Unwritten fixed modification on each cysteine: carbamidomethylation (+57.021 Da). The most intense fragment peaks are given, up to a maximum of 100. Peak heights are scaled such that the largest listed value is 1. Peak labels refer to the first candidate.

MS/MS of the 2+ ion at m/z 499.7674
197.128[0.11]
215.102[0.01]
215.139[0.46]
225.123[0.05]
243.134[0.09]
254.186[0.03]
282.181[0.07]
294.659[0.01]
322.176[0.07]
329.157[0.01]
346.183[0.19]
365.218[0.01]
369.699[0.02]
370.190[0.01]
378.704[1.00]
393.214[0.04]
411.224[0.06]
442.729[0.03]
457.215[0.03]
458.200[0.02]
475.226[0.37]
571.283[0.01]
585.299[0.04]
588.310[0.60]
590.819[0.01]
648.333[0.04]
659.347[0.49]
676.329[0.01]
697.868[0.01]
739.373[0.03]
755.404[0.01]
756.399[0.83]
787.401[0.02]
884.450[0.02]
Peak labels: a2 = 215.139, b2-H2O = 225.123, b2 = 243.134, internal LPA = 282.181, y5++ = 294.659, b3-H2O = 322.176, y3-NH3 = 329.157, y3 = 346.183, y7-H2O++ = 369.699, y7-NH3++ = 370.190, y7++ = 378.704, b4-H2O = 393.214, b4 = 411.224, y4-H2O = 457.215, y4-NH3 = 458.200, y4 = 475.226, y5-NH3 = 571.283, y5 = 588.310, y6 = 659.347, y7-NH3 = 739.373, y7 = 756.399
Sequences that fit:
1. ELPAIEGNR, firm, 99%
Mods: none | Molecular formula: C42H71N13O15 | Theoretical neutral mass: 997.5193 Da | Precursor mass error: +1.0 ppm | Matched intensity: 93% | Cleavages seen: 5 of 8 | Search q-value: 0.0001 | Source protein: Uncharacterized protein (CTHT_0002540, G0RZD1) | Location: 76-84 | Neutral mass: 997.520 Da | Residues the ladder does not order: E1-L2, G7-R9

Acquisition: The origin of the sample is Thermochaetoides thermophila. The sample: material: purified mitochondrial complex I. Digested with trypsin. The measurements used Orbitrap Fusion Lumos as the mass spectrometer and HCD for fragmentation.